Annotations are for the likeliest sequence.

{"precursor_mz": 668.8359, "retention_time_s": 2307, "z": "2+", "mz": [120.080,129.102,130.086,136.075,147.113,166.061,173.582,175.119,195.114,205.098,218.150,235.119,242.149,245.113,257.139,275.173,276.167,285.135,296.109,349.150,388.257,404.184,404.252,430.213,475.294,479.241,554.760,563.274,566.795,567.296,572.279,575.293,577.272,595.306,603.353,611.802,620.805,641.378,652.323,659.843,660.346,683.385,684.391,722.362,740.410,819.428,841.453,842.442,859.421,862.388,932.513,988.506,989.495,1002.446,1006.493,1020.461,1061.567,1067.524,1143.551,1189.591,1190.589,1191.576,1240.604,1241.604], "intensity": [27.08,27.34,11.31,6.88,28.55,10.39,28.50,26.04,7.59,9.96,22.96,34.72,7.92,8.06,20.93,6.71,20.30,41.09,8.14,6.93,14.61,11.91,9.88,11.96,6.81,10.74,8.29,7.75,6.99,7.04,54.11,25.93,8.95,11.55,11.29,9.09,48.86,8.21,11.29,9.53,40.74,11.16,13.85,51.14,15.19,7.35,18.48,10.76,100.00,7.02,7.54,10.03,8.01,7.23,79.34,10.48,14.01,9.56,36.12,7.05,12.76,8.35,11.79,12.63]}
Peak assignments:
  120.08 immonium F
  129.10 y1-H2O
  130.09 y1-NH3
  147.11 y1
  205.10 b2
  218.15 y2
  349.15 b4
  404.25 y4
  475.29 y5
  566.80 y11++
  567.30 y11++ iso1
  595.31 y12++
  603.35 y6
  659.84 precursor-H2O++
  740.41 y7
  841.45 y8
  862.39 b8
  988.51 y9
  1002.45 b10-H2O
  1020.46 b10
  1189.59 y12
Best match: FGGSFTHQASVAK
Probability: 99%
PTMs: none
Formula: C60H89N17O18
Bonds covered: 11 of 12
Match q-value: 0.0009
Observed mass: 1335.657 Da
Order not shown by the fragments: G3-S4

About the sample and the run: The material is from Mus musculus. Lacrimal glands lysed in 8 M urea buffer, sonicated; 200 µg protein digested with trypsin/Lys-C on S-Trap; nanoLC (C18, 120 min gradient) on Orbitrap Fusion, DDA top-20 HCD, label-free quantitation. The sample: material: lacrimal gland; strain: BALB/c; health: healthy control; time: 38 weeks of age; extract: urea lysate, S-Trap tryptic digest. Digestion enzyme: trypsin. Fragmentation by HCD; spectra measured on Orbitrap Fusion ETD.